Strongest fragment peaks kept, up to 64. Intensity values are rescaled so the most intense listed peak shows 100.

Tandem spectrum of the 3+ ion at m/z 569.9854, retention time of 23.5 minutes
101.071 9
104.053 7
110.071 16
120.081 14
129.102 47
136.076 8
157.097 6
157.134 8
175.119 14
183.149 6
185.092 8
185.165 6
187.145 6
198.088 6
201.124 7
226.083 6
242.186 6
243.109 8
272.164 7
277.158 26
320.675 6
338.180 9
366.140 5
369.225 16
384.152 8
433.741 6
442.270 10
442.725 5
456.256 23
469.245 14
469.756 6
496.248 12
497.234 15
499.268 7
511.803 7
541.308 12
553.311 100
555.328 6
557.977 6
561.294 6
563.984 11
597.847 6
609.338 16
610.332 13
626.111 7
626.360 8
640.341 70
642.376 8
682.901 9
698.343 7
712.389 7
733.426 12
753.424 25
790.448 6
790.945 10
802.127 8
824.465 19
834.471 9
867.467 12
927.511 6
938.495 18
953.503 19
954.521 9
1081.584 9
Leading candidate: QNTGIIKEALSPSPRP
ID confidence: 0.99
PTMs: none
Error: +1.7 ppm
Share of listed intensity explained: 66%
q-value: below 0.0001
From protein: Periplasmic solute binding protein (Amuc_0053, B2ULB0)
Residues: 298-313
Species: Akkermansia muciniphila
Labelled peaks: 101.071 is a1 | 157.097 is int(SP-CO) | 185.092 is int(SP) | 201.124 is int(LS) | 226.083 is b2-NH3 | 242.186 is int(IK) | 243.109 is b2 | 277.158 is y5²⁺ | 320.675 is y6²⁺ | 369.225 is y3 | 384.152 is b4-NH3 | 433.741 is b8-H2O²⁺ | 442.270 is int(IKEA) | 456.256 is y4 | 469.756 is b9-NH3²⁺ | 496.248 is b5-H2O | 497.234 is b5-NH3 | 541.308 is y10²⁺ | 553.311 is y5 | 563.984 is p-H2O³⁺ | 597.847 is y11²⁺ | 609.338 is b6-H2O | 610.332 is b6-NH3 | 640.341 is y6 | 682.901 is y13²⁺ | 733.426 is y14²⁺ | 753.424 is y7 | 790.448 is y15²⁺ | 790.945 is y15²⁺ 13C | 824.465 is y8 | 867.467 is b8-NH3 | 938.495 is b9-NH3 | 953.503 is y9 | 1081.584 is y10

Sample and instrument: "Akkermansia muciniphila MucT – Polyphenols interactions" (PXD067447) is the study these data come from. The biological source of the sample is Akkermansia muciniphila ATCC BAA-835. Recorded for this sample: strain: MucT (ATCC BAA-835); material: cells; medium: basal medium; treatment: vehicle control; time: 12 h. Digestion of the proteins employed trypsin. Mass spectrometer: Orbitrap Exploris 480. Fragmentation method: HCD.